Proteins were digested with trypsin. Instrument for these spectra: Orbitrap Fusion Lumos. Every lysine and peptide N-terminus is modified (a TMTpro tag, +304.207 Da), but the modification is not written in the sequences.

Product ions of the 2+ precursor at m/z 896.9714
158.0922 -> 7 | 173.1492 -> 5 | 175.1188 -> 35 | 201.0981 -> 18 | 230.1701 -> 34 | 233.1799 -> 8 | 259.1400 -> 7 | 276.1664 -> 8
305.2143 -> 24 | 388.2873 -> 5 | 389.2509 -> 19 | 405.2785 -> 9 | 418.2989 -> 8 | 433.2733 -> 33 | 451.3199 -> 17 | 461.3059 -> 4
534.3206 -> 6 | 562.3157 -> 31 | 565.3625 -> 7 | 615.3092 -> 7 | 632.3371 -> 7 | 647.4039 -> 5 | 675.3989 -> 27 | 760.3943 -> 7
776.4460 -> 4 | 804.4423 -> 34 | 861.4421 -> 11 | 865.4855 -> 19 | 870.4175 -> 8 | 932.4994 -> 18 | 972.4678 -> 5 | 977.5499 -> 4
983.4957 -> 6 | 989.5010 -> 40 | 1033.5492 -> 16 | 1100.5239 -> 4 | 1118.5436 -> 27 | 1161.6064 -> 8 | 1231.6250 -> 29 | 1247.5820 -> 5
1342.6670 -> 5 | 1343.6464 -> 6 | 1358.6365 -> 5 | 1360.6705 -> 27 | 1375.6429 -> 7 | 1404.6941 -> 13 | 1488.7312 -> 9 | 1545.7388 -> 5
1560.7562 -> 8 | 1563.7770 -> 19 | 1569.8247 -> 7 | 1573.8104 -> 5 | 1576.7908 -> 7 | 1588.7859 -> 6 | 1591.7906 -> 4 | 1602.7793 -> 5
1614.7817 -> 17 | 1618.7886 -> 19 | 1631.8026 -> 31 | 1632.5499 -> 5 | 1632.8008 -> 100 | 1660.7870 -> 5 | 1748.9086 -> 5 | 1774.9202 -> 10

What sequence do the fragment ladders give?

With a charge of 2+, the precursor at m/z 896.9714 amounts to 1791.928 Da as a neutral molecule.

y series, read from the C-terminus, beginning at water plus a proton (19.018):
y1 175.1188: +156.1010 = R
y2 276.1664: +101.0476 = T
y3 389.2509: +113.0845 = L/I
y5 632.3371: +243.0862 = possibly D + Q, or E + N, or G + W
y6 760.3943: +128.0572 = Q
y7 861.4421: +101.0478 = T
y8 989.5010: +128.0589 = Q
y9 1118.5436: +129.0426 = E
y10 1231.6250: +113.0814 = L/I
y11 1360.6705: +129.0455 = E
Between the last y ion and the whole peptide (MH+): 432.27 = Q with the terminal +304.21

b series read N-terminus first; origin at a proton (1.007):
b1 433.2733: +432.2660 = Q with the terminal +304.21
b2 562.3157: +129.0424 = E
b3 675.3989: +113.0832 = L/I
b4 804.4423: +129.0434 = E
b5 932.4994: +128.0571 = Q
b6 1033.5492: +101.0498 = T
b7 1161.6064: +128.0572 = Q
b9 1404.6941: +243.0877 = possibly D + Q, or E + N, or G + W
Last b ion to whole peptide (MH+, less water): 370.23 = unidentified residues

From these steps alone: QELEQTQ[gap 243.0877]LTR. Read L as L or I.

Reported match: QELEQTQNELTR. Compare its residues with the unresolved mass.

Gap 243.0877 -> NE (243.086)
The peptide's calculated mass is 1791.929 Da.

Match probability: 99%
Identified fragments: y1-NH3 (158.0922) | y1 (175.1188) | y2-NH3 (259.1400) | y2 (276.1664) | cleaved tag (305.2143) | y3 (389.2509) | a1 (405.2785) | b1 (433.2733) | a2 (534.3206) | b2 (562.3157) | y5-NH3 (615.3092) | y5 (632.3371) | a3 (647.4039) | b3 (675.3989) | y6 (760.3943) | a4 (776.4460) | b4 (804.4423) | y7 (861.4421) | b5 (932.4994) | y8-NH3 (972.4678) | y8 (989.5010) | b6 (1033.5492) | y9-H2O (1100.5239) | y9 (1118.5436) | b7 (1161.6064) | y10 (1231.6250) | y11-H2O (1342.6670) | y11-NH3 (1343.6464) | y11 (1360.6705) | b9 (1404.6941)